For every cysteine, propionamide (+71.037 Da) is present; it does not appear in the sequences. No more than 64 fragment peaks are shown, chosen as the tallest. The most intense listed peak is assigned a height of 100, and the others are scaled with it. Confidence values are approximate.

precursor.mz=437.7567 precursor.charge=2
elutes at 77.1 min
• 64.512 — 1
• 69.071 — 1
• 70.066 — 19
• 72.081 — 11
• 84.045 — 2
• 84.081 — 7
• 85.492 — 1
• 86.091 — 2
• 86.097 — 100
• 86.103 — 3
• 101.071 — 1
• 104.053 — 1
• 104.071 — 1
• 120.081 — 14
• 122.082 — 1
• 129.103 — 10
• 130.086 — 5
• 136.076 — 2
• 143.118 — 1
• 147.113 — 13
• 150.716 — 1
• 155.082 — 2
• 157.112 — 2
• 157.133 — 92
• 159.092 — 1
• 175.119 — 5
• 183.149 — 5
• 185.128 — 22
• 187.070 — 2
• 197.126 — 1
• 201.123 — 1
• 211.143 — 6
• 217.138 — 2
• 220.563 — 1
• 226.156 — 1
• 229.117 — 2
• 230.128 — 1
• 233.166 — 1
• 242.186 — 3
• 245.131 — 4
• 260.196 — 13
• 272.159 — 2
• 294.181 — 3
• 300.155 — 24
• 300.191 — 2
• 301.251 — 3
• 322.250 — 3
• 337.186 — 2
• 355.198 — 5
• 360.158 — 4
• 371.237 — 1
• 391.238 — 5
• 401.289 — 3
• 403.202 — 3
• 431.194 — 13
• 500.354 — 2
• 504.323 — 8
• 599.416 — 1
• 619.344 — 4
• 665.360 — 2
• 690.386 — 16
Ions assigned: 147.113 (y1 +K), 260.196 (y2 +I), 391.238 (y3 +M), 504.323 (y4 +L), 619.344 (y5 +D), 690.386 (y6 +A), 185.128 (b2 +AL), 129.103 (y1-H2O), 130.086 (y1-NH3), 242.186 (y2-H2O), 337.186 (y6-NH3²⁺), 157.133 (a2), 187.070 (AD internal), 201.123 (DL-CO internal), 217.138 (LM-CO internal), 229.117 (DL internal), 245.131 (LM internal), 300.155 (LAD internal), 360.158 (DLM internal), 431.194 (ADLM internal), 84.081 (imm K-NH3), 86.097 (imm L/I), 104.053 (imm M)
Proposed peptides:
  ALADLMIK (99%)
PTMs: none
Chemical formula: C39H71N9O11S
Backbone bonds with an ion: 6 of 7
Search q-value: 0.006
Protein match: NAD-dependent epimerase/dehydratase domain-containing protein (PANT1444_LOCUS6260, A0A7S0EAR5)
Position in protein: 305-312
Measured neutral mass: 873.499 Da
Stretches of unproven order: A1-L2

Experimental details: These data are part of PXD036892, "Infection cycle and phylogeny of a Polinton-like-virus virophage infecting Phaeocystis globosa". Sample details: method: Q Exactive HF. Protein cleavage by trypsin. Spectra were acquired by HCD fragmentation.